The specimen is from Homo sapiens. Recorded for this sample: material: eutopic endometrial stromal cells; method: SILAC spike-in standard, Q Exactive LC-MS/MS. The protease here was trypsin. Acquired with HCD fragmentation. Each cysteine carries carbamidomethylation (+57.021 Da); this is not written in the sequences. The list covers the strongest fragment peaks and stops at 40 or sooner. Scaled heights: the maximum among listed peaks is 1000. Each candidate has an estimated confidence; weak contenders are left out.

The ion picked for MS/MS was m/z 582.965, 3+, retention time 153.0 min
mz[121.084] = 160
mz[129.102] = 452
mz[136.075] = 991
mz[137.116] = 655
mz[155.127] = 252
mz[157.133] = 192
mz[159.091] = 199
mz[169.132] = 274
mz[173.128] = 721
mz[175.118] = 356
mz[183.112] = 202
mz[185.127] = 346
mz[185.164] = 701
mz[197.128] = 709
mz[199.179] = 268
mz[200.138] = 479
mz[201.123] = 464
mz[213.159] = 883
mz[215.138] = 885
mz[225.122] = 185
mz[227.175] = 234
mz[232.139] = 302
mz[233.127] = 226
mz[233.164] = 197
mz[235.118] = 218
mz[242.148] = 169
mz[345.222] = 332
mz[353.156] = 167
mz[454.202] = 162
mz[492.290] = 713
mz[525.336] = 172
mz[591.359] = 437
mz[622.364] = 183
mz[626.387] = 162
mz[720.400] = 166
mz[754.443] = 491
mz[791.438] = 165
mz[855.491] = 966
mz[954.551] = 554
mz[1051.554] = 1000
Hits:
  ELTSQHPYAEVFIGR (prob. 0.99)
Theoretical neutral mass: 1745.8737 Da
Bonds covered: 8 of 14
From protein: Alpha-1,6-mannosylglycoprotein 6-beta-N-acetylglucosaminyltransferase A (MGAT5, Q09328)
Residues: 559-573
Neutral mass: 1745.873 Da
Stretches of unproven order: E1-H6, P7-Y8
Assignments:
mz,ion
136.075,immonium Y
175.118,y1+
215.138,a2+
225.122,b2-H2O+
232.139,y2+
345.222,y3+
353.156,internal-SQH
454.202,internal-TSQH
492.290,y4+
591.359,y5+
720.400,y6+
791.438,y7+
1051.554,y9+